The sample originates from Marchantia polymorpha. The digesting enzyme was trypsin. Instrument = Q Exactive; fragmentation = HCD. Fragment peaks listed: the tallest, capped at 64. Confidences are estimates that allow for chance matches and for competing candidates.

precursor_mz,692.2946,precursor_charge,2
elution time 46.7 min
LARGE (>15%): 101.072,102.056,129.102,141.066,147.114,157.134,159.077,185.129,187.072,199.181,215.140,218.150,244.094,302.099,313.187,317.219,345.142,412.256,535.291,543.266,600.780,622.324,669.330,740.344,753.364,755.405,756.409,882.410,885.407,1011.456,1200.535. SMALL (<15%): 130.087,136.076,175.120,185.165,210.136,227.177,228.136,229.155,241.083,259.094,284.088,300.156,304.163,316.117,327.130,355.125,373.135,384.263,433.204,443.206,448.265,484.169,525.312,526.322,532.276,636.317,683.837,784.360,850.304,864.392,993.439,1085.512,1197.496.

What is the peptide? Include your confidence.
ADGEEEMSSMVAK
Posterior probability: 99%

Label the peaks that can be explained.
[(102.056, "Imm-E"), (129.102, "y1-H2O"), (130.087, "y1-NH3"), (147.114, "y1"), (159.077, "a2"), (187.072, "b2"), (218.150, "y2"), (244.094, "b3"), (284.088, "internal-DGE-H2O"), (302.099, "internal-DGE"), (316.117, "internal-GEE"), (317.219, "y3"), (345.142, "a4"), (355.125, "b4-H2O"), (373.135, "b4"), (448.265, "y4"), (484.169, "b5-H2O"), (535.291, "y5"), (622.324, "y6"), (753.364, "y7"), (864.392, "y8-H2O"), (882.410, "y8"), (993.439, "y9-H2O"), (1011.456, "y9")]

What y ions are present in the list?
y1, y2, y3, y4, y5, y6, y7, y8 and y9.

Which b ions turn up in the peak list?
b2, b3 and b4.